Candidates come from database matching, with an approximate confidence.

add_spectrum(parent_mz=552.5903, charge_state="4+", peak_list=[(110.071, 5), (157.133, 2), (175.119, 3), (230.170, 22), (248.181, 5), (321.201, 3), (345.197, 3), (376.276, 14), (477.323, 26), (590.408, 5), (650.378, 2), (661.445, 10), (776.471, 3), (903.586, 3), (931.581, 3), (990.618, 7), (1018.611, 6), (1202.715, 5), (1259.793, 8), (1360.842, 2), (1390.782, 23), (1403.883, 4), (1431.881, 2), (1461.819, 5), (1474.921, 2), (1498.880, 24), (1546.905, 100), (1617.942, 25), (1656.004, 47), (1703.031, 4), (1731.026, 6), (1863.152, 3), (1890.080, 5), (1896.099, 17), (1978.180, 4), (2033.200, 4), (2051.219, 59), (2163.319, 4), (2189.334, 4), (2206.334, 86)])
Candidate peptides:
#1 (tmt)-DK(tmt)AK(tmt)ETADAITK(tmt): 0.99
Modified residues: a TMT 6/10/11-plex tag on the N-terminus, a TMT 6/10/11-plex tag on K2, a TMT 6/10/11-plex tag on K4 and a TMT 6/10/11-plex tag on K12 | Explained intensity: 42% | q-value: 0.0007 | Protein: Receptor expression-enhancing protein 5 (REEP5, Q00765) | Position in protein: 161-172 | Precursor neutral mass: 2206.332 Da | Residues whose order the peaks leave open: K2-E5
Interpreted peaks: cleaved tag 230.17; b1 345.20; y1 376.28; y2 477.32; y3 590.41; y4 661.45; y5 776.47; b5 1259.79; b6 1360.84; a7 1403.88; b7 1431.88; b8 1546.91; b9 1617.94; a10 1703.03; b10 1731.03; y11 1863.15

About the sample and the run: Origin (species): Homo sapiens. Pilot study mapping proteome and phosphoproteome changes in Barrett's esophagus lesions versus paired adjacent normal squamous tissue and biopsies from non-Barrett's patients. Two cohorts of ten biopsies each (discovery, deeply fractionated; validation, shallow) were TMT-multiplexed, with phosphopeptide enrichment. Sample conditions: material: esophageal biopsy; multiplexed: Barrett's esophagus, paired adjacent normal and non-Barrett's control biopsies. Proteins were digested with trypsin. Analysis was carried out on Q Exactive HF-X. Charge deconvolution was applied to those fragments whose charge was readable.